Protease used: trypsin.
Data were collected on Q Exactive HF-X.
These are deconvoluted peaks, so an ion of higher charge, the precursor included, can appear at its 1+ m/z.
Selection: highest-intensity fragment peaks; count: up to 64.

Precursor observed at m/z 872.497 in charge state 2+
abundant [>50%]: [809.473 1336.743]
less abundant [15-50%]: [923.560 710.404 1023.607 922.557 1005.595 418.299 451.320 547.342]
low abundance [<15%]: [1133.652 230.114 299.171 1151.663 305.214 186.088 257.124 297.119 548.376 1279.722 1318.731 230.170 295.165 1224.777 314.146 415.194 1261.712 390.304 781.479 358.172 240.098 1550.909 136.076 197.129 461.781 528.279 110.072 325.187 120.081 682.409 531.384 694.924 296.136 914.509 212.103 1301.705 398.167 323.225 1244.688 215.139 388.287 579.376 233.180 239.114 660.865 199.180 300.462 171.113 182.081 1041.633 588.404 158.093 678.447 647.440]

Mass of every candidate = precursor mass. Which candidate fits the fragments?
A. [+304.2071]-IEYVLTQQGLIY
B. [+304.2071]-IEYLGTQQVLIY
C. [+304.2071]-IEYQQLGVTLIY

A fits best. The b and y ion matches total 11 for A, 6 for B and 6 for C.

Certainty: very high
Explained peaks: b(4) = 809.473, b(9) = 1336.743, b(3) = 710.404, b(6) = 1023.607, b(5) = 922.557, b(6)-H2O = 1005.595, b(1) = 418.299, b(2) = 547.342, b(7)-H2O = 1133.652, int(TQ) = 230.114, int(QGL) = 299.171, b(7) = 1151.663, cleaved tag = 305.214, int(QG) = 186.088, int(QQ) = 257.124, b(8) = 1279.722, b(9)-H2O = 1318.731, y(2) = 295.165, int(QQG) = 314.146, int(TQQG) = 415.194, b(8)-H2O = 1261.712, a(1) = 390.304, a(4) = 781.479, int(TQQ) = 358.172, imm. Y = 136.076, int(LT-H2O) = 197.129, a(3) = 682.409, int(TQ-H2O) = 212.103, int(LT) = 215.139, int(GL) = 171.113, y(1) = 182.081, int(QG-CO) = 158.093